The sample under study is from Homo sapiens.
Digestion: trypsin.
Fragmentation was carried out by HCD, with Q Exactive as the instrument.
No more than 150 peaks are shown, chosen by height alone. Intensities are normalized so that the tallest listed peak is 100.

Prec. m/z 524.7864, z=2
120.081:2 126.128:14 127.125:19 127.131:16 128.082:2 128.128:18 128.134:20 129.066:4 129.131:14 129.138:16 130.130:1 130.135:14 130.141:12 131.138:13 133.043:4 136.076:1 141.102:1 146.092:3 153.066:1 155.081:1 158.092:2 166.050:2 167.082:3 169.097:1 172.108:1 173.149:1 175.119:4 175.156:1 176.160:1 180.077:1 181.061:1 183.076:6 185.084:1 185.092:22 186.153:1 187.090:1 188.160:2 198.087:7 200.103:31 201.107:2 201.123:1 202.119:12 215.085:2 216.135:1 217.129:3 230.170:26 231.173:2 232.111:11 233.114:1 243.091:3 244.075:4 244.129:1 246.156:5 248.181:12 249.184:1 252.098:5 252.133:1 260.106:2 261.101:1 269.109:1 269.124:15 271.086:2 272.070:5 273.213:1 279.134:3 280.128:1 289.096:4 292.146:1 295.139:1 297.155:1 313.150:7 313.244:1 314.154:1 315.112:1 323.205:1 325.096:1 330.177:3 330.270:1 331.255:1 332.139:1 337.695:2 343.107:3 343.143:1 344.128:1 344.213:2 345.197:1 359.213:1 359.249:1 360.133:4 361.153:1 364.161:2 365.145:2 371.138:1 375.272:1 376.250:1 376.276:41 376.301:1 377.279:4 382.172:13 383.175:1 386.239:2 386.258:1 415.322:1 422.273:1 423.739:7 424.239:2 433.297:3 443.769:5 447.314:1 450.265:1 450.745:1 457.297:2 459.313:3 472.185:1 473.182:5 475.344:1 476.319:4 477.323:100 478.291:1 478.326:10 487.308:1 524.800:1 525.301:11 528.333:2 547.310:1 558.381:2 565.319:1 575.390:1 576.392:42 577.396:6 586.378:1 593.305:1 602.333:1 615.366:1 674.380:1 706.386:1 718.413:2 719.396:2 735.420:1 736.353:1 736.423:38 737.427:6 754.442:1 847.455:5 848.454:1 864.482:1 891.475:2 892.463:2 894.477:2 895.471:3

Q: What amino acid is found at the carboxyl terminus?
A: K (lysine).

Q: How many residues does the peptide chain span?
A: Number of residues: 7.

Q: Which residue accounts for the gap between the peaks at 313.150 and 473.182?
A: The gap amounts to 160.032; the matching residue is cysteine (C) with carbamidomethylation at residue mass 160.031.

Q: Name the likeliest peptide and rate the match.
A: (ac)-AAQC(cam)VTK(tmt) (99%)

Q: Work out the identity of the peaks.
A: y1+ 376.276, y2+ 477.323, y3+ 576.392, y4+ 736.423, y5+ 864.482, b2+ 185.092, b3+ 313.150, b4+ 473.182, y1-NH3+ 359.249, y2-H2O+ 459.313, y3-H2O+ 558.381, y4-H2O+ 718.413, y4-NH3+ 719.396, y5-NH3+ 847.455, y5-H2O++ 423.739, b2-H2O+ 167.082, b3-H2O+ 295.139, int AQ-CO 172.108, int AQ 200.103, int VT 201.123, int C(cam)V-CO 232.111, int C(cam)V 260.106, int QC(cam)-CO 261.101, int QC(cam) 289.096, int C(cam)VT-H2O 343.143, int AQC(cam) 360.133, int C(cam)VT 361.153, C(cam) immonium 133.043, whole tag 230.170, tag reporter 126.128, tag reporter 127.125, tag reporter 127.131, tag reporter 128.128, tag reporter 128.134, tag reporter 129.131, tag reporter 129.138, tag reporter 130.130, tag reporter 130.135, tag reporter 130.141, tag reporter 131.138, int AQ 13C 201.107, whole tag 13C 231.173, int C(cam)V-CO 13C 233.114, b3+ 13C 314.154, y1+ 13C 377.279, y5-H2O++ 13C 424.239, y2+ 13C 478.326, y3+ 13C 577.396, y4+ 13C 737.427, y5-NH3+ 13C 848.454

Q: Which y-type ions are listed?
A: y1, y2, y3, y4 and y5.

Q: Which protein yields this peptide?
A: Copine-3 (CPNE3, O75131), residues 2 to 8.

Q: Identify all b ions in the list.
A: b2, b3 and b4.

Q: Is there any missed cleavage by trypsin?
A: No missed sites.